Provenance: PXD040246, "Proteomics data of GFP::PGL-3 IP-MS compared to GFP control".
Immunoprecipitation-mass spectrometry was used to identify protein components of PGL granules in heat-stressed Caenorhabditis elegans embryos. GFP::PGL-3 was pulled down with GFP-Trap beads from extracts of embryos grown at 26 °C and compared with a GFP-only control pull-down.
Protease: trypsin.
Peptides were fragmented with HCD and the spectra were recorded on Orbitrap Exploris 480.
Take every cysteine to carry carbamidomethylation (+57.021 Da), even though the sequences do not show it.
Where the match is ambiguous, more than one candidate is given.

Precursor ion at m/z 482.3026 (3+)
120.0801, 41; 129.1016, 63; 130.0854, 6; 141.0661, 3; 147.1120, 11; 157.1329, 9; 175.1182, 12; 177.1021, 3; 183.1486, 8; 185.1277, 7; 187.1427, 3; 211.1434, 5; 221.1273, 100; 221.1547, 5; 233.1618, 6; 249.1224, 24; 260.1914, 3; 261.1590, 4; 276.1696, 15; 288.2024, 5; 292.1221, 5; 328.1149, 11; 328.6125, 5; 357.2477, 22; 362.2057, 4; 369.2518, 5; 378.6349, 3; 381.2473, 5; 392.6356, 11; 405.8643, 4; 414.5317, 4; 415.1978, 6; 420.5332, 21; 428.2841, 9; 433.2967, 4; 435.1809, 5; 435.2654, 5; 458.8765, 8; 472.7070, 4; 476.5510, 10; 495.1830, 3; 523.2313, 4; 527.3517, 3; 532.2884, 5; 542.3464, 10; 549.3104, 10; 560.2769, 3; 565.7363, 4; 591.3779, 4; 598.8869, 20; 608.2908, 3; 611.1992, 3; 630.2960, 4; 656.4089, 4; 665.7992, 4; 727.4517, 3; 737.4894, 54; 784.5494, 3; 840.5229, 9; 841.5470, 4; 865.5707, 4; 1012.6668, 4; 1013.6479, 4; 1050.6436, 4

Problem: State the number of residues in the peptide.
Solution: A total of 13 residues.

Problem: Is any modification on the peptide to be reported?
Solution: No, there is none to report.

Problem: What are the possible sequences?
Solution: TFLAFKPLVAPIK (very high, 99%)

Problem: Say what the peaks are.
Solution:
- 120.0801: Imm-F
- 129.1016: y1-H2O
- 130.0854: y1-NH3
- 147.1120: y1
- 157.1329: internal LA-CO
- 183.1486: internal PL-CO
- 185.1277: internal LA
- 211.1434: internal PL
- 221.1273: a2
- 233.1618: internal FL-CO
- 249.1224: b2
- 261.1590: internal FL
- 276.1696: internal FK
- 357.2477: y3
- 362.2057: b3
- 369.2518: y7++
- 381.2473: internal PLVA
- 428.2841: y4
- 433.2967: y8++
- 527.3517: y5
- 542.3464: y10++
- 598.8869: y11++
- 737.4894: y7

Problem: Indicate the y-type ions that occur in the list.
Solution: y1, y3, y4, y5, y7, y8, y10 and y11.

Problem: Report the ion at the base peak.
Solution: Identity of m/z 221.1273: a2 - the first 2 residues (TF), charge 1+, minus CO.

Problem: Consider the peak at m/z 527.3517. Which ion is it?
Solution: m/z 527.3517 = y5; the last 5 residues (VAPIK), charge 1+.